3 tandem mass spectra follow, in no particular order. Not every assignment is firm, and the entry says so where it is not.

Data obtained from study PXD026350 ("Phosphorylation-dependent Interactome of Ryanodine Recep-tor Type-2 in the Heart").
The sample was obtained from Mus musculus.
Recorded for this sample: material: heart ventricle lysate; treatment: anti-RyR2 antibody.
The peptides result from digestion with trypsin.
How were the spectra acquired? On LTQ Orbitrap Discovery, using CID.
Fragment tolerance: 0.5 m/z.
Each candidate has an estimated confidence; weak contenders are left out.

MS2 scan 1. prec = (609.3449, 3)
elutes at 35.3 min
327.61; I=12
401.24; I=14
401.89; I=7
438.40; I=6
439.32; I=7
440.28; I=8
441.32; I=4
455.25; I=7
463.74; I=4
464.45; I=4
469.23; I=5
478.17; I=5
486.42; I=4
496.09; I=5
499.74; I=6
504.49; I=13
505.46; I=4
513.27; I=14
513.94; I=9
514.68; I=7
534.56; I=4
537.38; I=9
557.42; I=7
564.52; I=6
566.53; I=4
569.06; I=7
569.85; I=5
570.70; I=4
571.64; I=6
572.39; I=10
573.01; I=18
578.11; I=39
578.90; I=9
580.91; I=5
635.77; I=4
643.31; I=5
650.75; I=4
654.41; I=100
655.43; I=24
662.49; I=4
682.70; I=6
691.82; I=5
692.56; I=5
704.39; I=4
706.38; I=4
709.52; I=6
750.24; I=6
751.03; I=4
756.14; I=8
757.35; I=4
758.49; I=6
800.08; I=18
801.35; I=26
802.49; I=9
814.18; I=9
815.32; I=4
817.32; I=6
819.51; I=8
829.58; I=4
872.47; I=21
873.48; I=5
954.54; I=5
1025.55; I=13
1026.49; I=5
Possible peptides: unidentified

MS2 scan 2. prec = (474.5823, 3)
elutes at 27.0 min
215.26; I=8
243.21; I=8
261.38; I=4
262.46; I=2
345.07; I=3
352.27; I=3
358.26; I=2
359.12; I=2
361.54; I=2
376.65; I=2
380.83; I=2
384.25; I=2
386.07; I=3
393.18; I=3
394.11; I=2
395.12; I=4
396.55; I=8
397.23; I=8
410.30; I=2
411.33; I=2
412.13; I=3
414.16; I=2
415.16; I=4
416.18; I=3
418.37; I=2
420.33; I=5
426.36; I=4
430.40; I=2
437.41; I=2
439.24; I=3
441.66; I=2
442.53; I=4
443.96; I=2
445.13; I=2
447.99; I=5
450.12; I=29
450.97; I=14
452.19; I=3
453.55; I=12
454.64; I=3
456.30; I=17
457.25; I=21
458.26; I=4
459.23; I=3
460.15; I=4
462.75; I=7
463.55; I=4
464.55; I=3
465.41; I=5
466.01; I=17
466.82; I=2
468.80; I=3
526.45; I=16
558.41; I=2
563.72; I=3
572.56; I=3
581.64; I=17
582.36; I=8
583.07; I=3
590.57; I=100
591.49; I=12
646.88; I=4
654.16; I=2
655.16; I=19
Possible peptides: unidentified

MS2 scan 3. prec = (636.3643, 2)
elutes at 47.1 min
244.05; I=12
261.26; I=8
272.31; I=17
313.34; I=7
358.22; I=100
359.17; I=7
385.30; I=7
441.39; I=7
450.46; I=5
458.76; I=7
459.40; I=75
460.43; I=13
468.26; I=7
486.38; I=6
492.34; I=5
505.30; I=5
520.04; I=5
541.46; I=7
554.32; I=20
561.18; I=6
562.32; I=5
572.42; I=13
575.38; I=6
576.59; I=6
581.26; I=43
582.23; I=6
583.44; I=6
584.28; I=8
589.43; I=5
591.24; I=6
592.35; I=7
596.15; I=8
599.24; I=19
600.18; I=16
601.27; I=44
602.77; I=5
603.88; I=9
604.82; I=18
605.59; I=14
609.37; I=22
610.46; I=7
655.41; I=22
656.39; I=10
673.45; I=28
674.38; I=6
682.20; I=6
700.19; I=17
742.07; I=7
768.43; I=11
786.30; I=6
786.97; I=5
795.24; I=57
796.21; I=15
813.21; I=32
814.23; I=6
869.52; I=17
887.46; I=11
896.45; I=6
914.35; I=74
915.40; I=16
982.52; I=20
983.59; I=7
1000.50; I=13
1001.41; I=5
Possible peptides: none found